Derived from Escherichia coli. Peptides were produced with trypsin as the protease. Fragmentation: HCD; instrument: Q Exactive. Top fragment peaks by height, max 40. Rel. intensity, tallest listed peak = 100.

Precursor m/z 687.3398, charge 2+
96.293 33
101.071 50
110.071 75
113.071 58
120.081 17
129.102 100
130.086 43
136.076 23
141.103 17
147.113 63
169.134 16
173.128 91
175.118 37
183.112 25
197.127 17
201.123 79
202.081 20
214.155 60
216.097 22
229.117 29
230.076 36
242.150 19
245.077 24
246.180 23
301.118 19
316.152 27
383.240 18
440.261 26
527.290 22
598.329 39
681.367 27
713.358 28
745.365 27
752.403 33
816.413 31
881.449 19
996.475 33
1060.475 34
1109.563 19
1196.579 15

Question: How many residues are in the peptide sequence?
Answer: Peptide length = 13 residues.

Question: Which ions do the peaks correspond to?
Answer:
y1 +K: 147.113
y2 +V: 246.180
y3 +H: 383.240
y4 +G: 440.261
y5 +S: 527.290
y6 +A: 598.329
y7 +M(ox): 745.365
y10 +DEA: 1060.475
b2 +IS: 201.123
y1-H2O: 129.102
y1-NH3: 130.086
y7-CH4SO: 681.367
y8-CH4SO: 752.403
y9-CH4SO: 881.449
y10-CH4SO: 996.475
y11-CH4SO: 1109.563
b2-H2O: 183.112
a2: 173.128
int. ASG: 216.097
int. LD: 229.117
int. DE: 245.077
int. SLD: 316.152
imm. H: 110.071

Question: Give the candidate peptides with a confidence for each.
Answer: ISLDEAM(ox)ASGHVK
Confidence: 0.99

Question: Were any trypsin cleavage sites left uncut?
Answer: Missed sites: 0.

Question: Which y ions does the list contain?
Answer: y1, y2, y3, y4, y5, y6, y7 and y10.

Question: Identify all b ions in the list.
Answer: b2.